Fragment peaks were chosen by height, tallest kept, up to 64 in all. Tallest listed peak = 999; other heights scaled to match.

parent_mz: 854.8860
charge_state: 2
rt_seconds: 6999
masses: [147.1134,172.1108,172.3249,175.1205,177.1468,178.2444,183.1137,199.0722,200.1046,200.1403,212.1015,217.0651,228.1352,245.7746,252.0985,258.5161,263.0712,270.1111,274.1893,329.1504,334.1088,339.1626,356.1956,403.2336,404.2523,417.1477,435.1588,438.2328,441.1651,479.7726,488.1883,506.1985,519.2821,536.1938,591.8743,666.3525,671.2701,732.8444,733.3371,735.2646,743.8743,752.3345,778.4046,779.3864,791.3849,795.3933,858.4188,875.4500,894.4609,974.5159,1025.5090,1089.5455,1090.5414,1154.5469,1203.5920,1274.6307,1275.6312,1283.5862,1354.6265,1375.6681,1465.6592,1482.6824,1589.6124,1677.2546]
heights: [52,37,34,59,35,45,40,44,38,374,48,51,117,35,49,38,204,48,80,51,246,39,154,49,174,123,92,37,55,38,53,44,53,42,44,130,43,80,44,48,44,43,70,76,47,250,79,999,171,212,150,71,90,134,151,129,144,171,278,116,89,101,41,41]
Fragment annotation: 875.4500: y7 | 334.1088: b3 | 974.5159: y8 | 263.0712: b2 | 1203.5920: y10 | 1275.6312: y11+i | 1274.6307: y11 | 417.1477: b4-H2O | 1375.6681: y12 | 435.1588: b4 | 1090.5414: y9+i | 274.1893: y2 | 858.4188: y7-NH3 | 1089.5455: y9 | 778.4046: y6 | 175.1205: y1 | 488.1883: b5-H2O | 329.1504: int. NDV | 403.2336: y3 | 735.2646: b7 | 270.1111: b3-CH4SO | 506.1985: b5 | 199.0722: b2-CH4SO | 671.2701: b7-CH4SO | 438.2328: y7^2
Suggested sequence: M[Oxidation]DATANDVPPMFEVR
P(correct): 99%
Chemical formula: C72H113N19O25S2 | Monoisotopic mass: 1707.7596 Da | Precursor mass error: -1.3 ppm | Protein's organism: Caenorhabditis elegans | Measured neutral mass: 1707.757 Da
Likely also present: NIQAEEMVEFDSGIK [z=2] - 147.1134: y1 | 228.1352: b2 | 356.1956: b3 | 404.2523: y4 | 519.2821: y5 | 666.3525: y6 | 795.3933: y7 | 894.4609: y8 | 1025.5090: y9 | 1154.5469: y10 | 1283.5862: y11 | 1354.6265: y12 | 1482.6824: y13

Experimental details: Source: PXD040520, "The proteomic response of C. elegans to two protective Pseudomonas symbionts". The sample analysed here came from Caenorhabditis elegans. About 1,500 worms per replicate were lysed with SDS/guanidinium buffer, sonicated with glass beads, reduced, alkylated and digested by SP3. Label-free DDA HCD nanoLC-MS/MS used a 2 h gradient on a 50 cm C18 column with an Orbitrap Fusion Lumos. Sample details: material: whole body; genotype: wild type; treatment: Pseudomonas lurida MYb11; time: 12 h post L4 (young adult); medium: peptone-free medium plates. For digestion, trypsin was used. Setup: Orbitrap Fusion Lumos, HCD.